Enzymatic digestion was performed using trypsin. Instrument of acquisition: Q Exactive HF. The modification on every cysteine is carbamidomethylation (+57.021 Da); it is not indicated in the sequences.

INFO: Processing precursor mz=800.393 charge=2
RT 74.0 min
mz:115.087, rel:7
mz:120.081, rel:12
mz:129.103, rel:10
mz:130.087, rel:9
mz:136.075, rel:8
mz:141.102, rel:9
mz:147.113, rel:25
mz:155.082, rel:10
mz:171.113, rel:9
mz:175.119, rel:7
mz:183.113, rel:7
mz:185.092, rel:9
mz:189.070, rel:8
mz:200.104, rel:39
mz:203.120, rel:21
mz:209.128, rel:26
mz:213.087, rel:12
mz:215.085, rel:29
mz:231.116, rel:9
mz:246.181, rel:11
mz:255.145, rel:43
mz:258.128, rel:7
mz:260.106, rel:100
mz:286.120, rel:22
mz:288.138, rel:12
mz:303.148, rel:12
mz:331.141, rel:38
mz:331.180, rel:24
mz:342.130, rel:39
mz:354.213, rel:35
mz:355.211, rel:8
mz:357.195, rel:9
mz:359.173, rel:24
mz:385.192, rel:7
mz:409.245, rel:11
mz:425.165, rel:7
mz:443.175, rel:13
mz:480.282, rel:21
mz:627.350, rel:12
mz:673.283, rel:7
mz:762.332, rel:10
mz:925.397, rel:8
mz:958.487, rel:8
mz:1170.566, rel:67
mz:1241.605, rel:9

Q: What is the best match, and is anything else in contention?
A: AGMVAPDETTFAYVK
ID confidence: firm, 99%
Next best: none close

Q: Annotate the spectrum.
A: b3+ at 260.106, y10+ at 1170.566, internal PDE at 342.130, y1+ at 147.113, b4+ at 359.173, a4+ at 331.180, y4+ at 480.282, internal PDET at 443.175, Imm-F at 120.081, internal GMV at 288.138, y5+ at 627.350, y2+ at 246.181, y3+ at 409.245, y1-H2O+ at 129.103, y11+ at 1241.605, y1-NH3+ at 130.087, y8+ at 958.487, Imm-Y at 136.075

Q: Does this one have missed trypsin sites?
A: None present.

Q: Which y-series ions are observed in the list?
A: y1, y2, y3, y4, y5, y8, y10 and y11.